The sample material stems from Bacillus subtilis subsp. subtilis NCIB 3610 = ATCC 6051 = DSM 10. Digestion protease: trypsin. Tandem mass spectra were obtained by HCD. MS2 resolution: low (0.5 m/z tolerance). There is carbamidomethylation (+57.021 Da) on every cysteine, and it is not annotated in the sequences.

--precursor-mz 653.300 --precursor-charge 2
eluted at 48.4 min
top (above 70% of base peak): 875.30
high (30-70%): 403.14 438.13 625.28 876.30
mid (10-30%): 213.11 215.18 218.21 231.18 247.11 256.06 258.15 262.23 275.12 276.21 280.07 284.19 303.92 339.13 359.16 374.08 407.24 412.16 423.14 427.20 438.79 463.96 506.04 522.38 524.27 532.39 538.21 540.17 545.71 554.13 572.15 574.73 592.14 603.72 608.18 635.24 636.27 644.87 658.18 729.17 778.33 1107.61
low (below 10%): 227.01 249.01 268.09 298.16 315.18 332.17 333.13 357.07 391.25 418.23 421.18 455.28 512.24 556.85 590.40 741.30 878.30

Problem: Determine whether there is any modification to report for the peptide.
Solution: Yes, cyclisation to pyroglutamate on the N-terminus.

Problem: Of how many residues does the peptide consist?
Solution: Peptide length = 11 residues.

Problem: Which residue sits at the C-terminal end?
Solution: Lysine (K)

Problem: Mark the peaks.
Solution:
y2	218.21
y5	592.14
y6	778.33
y7	875.30
y7++	438.13
b2	275.12
b3	332.17
b2-NH3	258.15
a2	247.11
a4	403.14
b3-NH3 or y3-H2O	315.18
y7 iso1	876.30

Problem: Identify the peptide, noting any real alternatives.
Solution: [-17.0265]-QYGVPWQMDAK
Estimated probability: 99%